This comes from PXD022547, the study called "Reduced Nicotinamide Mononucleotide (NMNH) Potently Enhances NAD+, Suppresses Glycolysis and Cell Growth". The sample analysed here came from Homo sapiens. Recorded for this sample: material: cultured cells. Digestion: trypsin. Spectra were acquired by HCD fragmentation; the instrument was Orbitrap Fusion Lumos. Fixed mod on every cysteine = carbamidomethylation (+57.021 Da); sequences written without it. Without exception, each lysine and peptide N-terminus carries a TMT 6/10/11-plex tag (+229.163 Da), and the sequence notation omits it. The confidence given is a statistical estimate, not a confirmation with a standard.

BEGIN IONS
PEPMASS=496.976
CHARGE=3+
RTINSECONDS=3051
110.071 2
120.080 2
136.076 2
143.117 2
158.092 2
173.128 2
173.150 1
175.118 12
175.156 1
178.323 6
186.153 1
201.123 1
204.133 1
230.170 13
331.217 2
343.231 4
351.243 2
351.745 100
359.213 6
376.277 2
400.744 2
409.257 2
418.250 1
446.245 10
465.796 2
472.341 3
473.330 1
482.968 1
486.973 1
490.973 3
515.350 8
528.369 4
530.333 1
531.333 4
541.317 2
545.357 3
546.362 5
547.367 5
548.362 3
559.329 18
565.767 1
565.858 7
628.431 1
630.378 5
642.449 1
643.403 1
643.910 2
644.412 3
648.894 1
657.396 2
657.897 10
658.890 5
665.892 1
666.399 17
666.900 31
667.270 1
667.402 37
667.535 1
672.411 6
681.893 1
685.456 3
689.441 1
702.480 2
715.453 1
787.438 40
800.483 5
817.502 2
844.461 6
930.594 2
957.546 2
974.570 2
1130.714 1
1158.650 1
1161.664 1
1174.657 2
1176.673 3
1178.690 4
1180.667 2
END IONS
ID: ESILDGLKR (confidence 75%) or ESLIDGIKR (confidence 20%)
Mass alone cannot separate the I and L versions.
Assignments (best match): y1 = 175.118 | y4 = 702.480 | y4++ = 351.745 | y5 = 817.502 | y5++ = 409.257 | y6 = 930.594 | y6++ = 465.796 | y8 = 1130.714 | y8++ = 565.858 | b1 = 359.213 | b2 = 446.245 | b3 = 559.329 | b4 = 672.411 | b5 = 787.438 | b6 = 844.461 | b7 = 957.546 | y1-NH3 = 158.092 | y2-NH3 = 515.350 | y3-NH3 = 628.431 | y4-NH3 = 685.456 | y4-NH3++ = 343.231 | y5-NH3 = 800.483 | y5-NH3++ = 400.744 | b3-H2O = 541.317 | b8-H2O++ = 648.894 | a1 = 331.217 | a2 = 418.250 | a3 = 531.333 | p-H2O+++ = 490.973 | internal SI-CO = 173.128 | internal SI = 201.123 | internal GLK = 528.369 | whole tag = 230.170